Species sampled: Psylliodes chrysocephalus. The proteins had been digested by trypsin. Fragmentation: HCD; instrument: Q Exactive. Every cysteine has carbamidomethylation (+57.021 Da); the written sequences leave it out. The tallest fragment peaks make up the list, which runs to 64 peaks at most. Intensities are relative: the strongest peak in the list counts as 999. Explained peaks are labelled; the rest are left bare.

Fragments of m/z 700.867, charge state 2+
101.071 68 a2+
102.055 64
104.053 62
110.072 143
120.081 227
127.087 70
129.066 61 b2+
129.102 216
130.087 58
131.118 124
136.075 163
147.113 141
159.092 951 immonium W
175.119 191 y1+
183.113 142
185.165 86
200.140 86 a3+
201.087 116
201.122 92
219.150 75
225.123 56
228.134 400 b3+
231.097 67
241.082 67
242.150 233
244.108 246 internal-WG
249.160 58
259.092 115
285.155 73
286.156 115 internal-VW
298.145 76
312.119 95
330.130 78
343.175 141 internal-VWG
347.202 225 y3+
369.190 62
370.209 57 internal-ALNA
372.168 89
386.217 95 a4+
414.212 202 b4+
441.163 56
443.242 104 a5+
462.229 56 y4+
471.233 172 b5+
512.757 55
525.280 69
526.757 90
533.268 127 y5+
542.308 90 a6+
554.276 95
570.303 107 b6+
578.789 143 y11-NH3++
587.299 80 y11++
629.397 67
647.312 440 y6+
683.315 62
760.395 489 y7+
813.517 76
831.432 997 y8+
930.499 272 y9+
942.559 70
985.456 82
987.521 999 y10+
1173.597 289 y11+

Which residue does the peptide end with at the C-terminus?
R, arginine.

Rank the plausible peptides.
GAVWGVALNADATR, very strong